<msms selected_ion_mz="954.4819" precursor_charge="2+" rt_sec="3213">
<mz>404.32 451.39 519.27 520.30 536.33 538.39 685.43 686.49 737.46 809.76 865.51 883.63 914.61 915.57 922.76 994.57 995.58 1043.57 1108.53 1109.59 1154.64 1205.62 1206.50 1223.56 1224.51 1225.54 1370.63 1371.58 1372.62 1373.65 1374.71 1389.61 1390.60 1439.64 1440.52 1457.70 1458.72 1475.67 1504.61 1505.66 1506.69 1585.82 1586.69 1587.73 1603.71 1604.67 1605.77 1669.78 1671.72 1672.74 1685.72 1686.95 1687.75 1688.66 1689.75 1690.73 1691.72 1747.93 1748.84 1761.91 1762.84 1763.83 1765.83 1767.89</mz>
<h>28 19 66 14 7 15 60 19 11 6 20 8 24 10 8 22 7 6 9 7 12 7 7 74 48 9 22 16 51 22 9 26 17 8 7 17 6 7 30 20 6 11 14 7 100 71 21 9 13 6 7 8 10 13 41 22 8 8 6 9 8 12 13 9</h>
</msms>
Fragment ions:
m/z 404.32: b1
m/z 451.39: y1
m/z 519.27: b2
m/z 520.30: b2 isotope
m/z 538.39: y2
m/z 685.43: y3
m/z 686.49: y3 isotope
m/z 737.46: b3
m/z 865.51: b4
m/z 914.61: y5
m/z 915.57: y5 isotope
m/z 994.57: b5
m/z 995.58: b5 isotope
m/z 1043.57: y6
m/z 1108.53: b6
m/z 1109.59: b6 isotope
m/z 1154.64: y7-17
m/z 1205.62: b7-18
m/z 1223.56: b7
m/z 1224.51: b7 isotope
m/z 1370.63: b8
m/z 1371.58: b8 isotope
m/z 1372.62: y8-17
m/z 1373.65: y8-17 isotope
m/z 1389.61: y8
m/z 1390.60: y8 isotope
m/z 1439.64: b9-18
m/z 1440.52: b9-18 isotope
m/z 1457.70: b9
m/z 1458.72: b9 isotope
m/z 1504.61: y9
m/z 1505.66: y9 isotope
What it could be:
- (itraq8)-VDW(diox)QENDFSK(itraq8), 0.90
Chemical formula: C70[13C]14H126N20[15N]2O28
Intensity explained: 59%
Protein match: Acetyl-CoA carboxylase 1 (Acaca, P11497)
Protein positions: 266-275
Precursor neutral mass: 1906.949 Da

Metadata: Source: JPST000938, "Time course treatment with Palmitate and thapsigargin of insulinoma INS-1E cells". The sample derives from Rattus rattus. Conditions of this sample: material: INS-1E insulinoma cells; strain: INS-1E. Proteolytic enzyme: trypsin. Data were collected with CID fragmentation on LTQ Orbitrap Velos. Fragment m/z values are accurate only to about 0.5.